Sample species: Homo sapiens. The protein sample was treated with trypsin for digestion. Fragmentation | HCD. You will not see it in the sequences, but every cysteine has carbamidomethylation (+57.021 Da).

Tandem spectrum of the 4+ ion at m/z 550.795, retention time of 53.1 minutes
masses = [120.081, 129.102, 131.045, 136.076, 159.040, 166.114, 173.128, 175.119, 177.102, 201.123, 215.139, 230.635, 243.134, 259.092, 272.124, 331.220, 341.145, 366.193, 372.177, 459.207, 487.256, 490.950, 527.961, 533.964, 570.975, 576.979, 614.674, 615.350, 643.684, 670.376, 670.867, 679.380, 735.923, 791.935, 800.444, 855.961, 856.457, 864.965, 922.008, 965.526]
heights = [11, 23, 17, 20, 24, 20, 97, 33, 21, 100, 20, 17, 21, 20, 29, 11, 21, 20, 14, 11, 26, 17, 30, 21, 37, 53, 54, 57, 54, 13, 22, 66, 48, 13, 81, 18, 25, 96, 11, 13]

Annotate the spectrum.
175.119 y1 | 331.220 y2 | 166.114 y2²⁺ | 230.635 y3²⁺ | 366.193 y6²⁺ | 487.256 y8²⁺ | 615.350 y10²⁺ | 679.380 y11²⁺ | 735.923 y12²⁺ | 490.950 y12³⁺ | 800.444 y13²⁺ | 533.964 y13³⁺ | 864.965 y14²⁺ | 576.979 y14³⁺ | 614.674 y15³⁺ | 643.684 y16³⁺ | 159.040 b1 | 272.124 b2 | 670.376 y11-H2O²⁺ | 791.935 y13-NH3²⁺ | 855.961 y14-H2O²⁺ | 856.457 y14-NH3²⁺ | 341.145 b3-H2O | 131.045 a1 | 173.128 internal LS-CO | 201.123 internal LS | 215.139 internal LE-CO | 243.134 internal LE | 259.092 internal EE | 372.177 internal LEE | 459.207 internal SLEE

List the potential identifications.
[+43.0058]-DLSLEEIQKKLEAAEERR
P(correct): 0.99

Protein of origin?
Stathmin (STMN1, P16949), residues 44 to 61; number of other genes with the same peptide: 1.

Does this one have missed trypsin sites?
3: after K9, K10 and R17.